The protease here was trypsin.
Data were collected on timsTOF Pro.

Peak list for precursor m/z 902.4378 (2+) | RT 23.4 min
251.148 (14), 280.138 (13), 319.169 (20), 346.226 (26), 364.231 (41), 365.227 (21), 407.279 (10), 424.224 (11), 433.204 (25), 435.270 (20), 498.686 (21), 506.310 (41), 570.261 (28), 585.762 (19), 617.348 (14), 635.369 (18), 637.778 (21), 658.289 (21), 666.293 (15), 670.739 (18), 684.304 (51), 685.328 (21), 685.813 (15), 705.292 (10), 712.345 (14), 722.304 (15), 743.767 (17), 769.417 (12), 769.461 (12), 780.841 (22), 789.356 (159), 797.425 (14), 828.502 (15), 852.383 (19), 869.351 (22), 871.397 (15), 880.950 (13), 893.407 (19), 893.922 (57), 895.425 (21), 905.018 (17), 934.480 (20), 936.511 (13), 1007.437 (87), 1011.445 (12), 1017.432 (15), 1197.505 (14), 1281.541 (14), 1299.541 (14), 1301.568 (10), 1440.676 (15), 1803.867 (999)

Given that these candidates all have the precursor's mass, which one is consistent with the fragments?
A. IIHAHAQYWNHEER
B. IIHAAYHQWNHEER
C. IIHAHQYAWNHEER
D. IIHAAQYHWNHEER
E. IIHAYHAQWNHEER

Choice D (IIHAAQYHWNHEER). Series b and y, matched ions: 7 for A, 8 for B, 7 for C, 11 for D and 7 for E.

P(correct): 99%
Annotation:
mz,ion
280.14,internal HAA
346.23,b3-H2O
364.23,b3
433.20,y3
435.27,b4
506.31,b5
570.26,y4
585.76,y8++
617.35,b6-NH3
666.29,y5-H2O
684.30,y5
780.84,y12-NH3++
789.36,y12++
797.43,b7
852.38,y6-H2O
893.92,precursor-NH3++
934.48,b8
1007.44,y7
1281.54,y9-NH3
1803.87,precursor